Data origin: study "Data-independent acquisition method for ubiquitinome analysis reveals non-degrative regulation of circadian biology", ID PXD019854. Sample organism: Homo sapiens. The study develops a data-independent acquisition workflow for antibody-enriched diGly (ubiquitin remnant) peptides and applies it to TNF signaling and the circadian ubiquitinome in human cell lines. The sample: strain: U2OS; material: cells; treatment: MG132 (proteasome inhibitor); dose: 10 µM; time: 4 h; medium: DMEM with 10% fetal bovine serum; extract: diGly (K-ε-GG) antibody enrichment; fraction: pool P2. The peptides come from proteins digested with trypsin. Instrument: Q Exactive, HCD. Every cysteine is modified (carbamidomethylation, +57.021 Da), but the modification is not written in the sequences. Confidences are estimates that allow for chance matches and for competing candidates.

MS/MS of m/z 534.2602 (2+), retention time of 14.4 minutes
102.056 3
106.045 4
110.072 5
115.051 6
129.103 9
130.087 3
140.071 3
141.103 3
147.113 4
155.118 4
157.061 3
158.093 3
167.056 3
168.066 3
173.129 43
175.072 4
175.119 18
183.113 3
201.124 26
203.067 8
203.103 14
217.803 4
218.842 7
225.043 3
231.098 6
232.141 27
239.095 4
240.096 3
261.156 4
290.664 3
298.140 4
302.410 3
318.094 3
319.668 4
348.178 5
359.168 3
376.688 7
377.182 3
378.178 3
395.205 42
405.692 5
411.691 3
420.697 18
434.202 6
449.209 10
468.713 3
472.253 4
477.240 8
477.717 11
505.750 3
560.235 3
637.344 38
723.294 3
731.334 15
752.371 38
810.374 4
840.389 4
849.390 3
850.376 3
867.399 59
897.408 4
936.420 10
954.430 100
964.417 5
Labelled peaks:
ion	m/z
y1	175.12
y2	232.14
y3	395.21
y4	637.34
y5	752.37
y5^2	376.69
y6	867.40
y6^2	434.20
y7	954.43
y7^2	477.72
b2	201.12
y1-NH3	158.09
y3-NH3	378.18
y6-H2O	849.39
y6-NH3	850.38
y7-H2O	936.42
y7-H2O^2	468.71
b2-H2O	183.11
b3-H2O	298.14
a2	173.13
int(SD-CO)	175.07
int(SD)	203.07
int(SDD)	318.09
int(SDDK(gg))	560.24
Proposed sequence: ISDDK(gg)YGR (prob. 99%)
PTMs: a diglycine remnant of ubiquitin on K5; Elemental formula: C44H70N14O17; Calculated monoisotopic mass: 1066.5043 Da; Mass error: +1.4 ppm; Intensity explained: 69%; From protein: Coatomer subunit delta (ARCN1, P48444); Position in protein: 305-312; Neutral mass: 1066.506 Da